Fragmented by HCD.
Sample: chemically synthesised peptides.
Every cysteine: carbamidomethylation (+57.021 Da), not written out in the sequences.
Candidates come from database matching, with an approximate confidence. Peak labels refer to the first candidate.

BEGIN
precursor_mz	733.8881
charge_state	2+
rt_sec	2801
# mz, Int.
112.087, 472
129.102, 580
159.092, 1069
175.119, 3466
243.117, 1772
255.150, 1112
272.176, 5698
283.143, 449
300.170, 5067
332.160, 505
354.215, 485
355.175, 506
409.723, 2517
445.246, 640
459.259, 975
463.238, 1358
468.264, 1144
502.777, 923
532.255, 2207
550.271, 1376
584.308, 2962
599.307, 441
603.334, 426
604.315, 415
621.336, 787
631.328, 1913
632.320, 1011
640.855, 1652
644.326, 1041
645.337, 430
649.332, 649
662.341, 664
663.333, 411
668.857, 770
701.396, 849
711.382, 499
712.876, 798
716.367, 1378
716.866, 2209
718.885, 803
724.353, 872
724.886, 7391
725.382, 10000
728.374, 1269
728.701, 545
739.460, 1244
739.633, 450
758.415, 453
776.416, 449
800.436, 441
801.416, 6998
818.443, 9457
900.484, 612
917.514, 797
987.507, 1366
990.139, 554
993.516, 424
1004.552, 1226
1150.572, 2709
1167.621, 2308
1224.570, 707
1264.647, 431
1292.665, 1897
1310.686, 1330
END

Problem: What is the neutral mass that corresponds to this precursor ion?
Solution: The expression (m/z − 1.00728) × 2 evaluates to 1465.762 Da.

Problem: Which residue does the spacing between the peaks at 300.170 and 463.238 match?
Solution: The match is tyrosine (Y): gap 163.068, residue mass 163.063.

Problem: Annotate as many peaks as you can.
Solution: 175.12 [y1 +R], 818.44 [y6], 409.72 [y6++], 917.51 [y7 +V], 459.26 [y7++], 1004.55 [y8 +S], 502.78 [y8++], 1167.62 [y9 +Y], 584.31 [y9++], 640.86 [y10++ +L], 300.17 [b2 +WL], 463.24 [b3 +Y], 550.27 [b4 +S], 649.33 [b5 +V], 1292.67 [b10], 801.42 [y6-NH3], 900.48 [y7-NH3], 987.51 [y8-NH3], 1150.57 [y9-NH3], 532.26 [b4-H2O], 631.33 [b5-H2O], 728.37 [b6-H2O], 272.18 [a2], 724.89 [parent-H2O++], 725.38 [parent-NH3++], 112.09 [immonium R-NH3], 159.09 [immonium W]

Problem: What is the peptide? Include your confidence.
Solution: WLYSVPWGFRR
Assignment confidence: 0.99

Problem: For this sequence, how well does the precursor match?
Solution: A theoretical m/z of 733.8882 puts the error at -0.2 ppm.